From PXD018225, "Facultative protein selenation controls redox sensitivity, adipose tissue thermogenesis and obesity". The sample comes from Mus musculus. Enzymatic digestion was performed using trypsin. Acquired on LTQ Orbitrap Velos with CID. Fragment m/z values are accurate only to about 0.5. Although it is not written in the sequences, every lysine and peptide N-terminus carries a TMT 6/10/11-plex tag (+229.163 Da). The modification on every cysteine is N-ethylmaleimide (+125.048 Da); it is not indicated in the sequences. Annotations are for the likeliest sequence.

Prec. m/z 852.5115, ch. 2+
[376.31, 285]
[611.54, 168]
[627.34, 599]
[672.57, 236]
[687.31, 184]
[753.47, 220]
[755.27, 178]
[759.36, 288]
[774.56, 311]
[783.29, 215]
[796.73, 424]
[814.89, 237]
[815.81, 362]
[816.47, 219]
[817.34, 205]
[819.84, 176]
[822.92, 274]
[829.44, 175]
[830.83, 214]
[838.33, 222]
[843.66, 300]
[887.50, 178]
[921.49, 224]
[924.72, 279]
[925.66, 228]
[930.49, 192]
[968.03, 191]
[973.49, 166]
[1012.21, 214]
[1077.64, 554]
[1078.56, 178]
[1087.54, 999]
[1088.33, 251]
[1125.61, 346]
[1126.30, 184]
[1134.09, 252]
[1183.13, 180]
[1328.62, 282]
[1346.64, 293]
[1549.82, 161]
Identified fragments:
376.31,y1 +K
930.49,y6
1077.64,y7 +F
1346.64,y10 +GPD
627.34,b4
774.56,b5 +F
887.50,b6 +L
1328.62,b10
672.57,y4-NH3
843.66,parent-H2O(2+)
1078.56,y7 M+1
Ranked matches: {"QGPDFLQSLIK": "99%"}
Modified residues: only the fixed ones | Molecular formula: C73[13C]8H132N16[15N]2O21 | Calculated mass: 1703.0024 Da | Error: +3.6 ppm | Bond coverage: 5 of 10 | From protein: Arf-GAP with SH3 domain, ANK repeat and PH domain-containing protein 3 (Asap3, Q5U464) | Taxon: Mus musculus | Precursor neutral mass: 1703.008 Da | Residues whose order the peaks leave open: G2-D4, Q7-I10